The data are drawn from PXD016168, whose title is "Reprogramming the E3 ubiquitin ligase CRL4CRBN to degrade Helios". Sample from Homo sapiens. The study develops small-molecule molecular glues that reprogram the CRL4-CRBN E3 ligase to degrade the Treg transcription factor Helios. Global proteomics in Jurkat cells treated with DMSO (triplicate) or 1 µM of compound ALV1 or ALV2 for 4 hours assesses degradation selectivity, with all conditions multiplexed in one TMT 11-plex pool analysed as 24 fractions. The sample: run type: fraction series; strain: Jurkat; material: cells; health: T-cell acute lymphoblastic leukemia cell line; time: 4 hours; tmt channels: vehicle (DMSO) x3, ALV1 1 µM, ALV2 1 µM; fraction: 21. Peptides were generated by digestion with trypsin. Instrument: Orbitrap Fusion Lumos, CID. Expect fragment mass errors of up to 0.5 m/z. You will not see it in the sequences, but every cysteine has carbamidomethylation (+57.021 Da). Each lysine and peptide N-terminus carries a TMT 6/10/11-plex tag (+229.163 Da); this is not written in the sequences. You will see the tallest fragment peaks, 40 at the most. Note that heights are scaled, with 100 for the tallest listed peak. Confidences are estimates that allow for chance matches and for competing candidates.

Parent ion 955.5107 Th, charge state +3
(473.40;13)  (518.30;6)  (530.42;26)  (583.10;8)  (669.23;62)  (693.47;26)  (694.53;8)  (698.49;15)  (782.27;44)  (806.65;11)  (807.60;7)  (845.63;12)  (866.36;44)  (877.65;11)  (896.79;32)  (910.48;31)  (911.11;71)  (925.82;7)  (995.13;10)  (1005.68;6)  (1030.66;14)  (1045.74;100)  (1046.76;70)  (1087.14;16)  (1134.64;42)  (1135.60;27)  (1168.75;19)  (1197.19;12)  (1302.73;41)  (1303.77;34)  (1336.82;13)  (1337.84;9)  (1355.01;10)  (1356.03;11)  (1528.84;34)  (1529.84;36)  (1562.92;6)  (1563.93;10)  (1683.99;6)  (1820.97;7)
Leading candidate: GAGLGLFCEPAPEPGHPAALYGPK, probability 99%
Elemental formula: C126[13C]8H204N30[15N]2O35S; Theoretical neutral mass: 2863.5097 Da; Mass error: +0.2 ppm; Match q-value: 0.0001; Precursor neutral mass: 2863.510 Da; Order not shown by the fragments: G1-L6, P10-A11, P12-E13, P14-H16, P17-A18, P23-K24
Annotation:
473.40	y2
530.42	y3
669.23	y11++
693.47	y4
694.53	y4 iso1
698.49	b6
782.27	y13++
806.65	y5
807.60	y5 iso1
845.63	b7
866.36	y15++
877.65	y6
910.48	b16++
1005.68	b8
1045.74	y8
1046.76	y8 iso1
1134.64	b9
1135.60	b9 iso1
1302.73	b11
1303.77	b11 iso1
1336.82	y11
1337.84	y11 iso1
1528.84	b13
1529.84	b13 iso1
1562.92	y13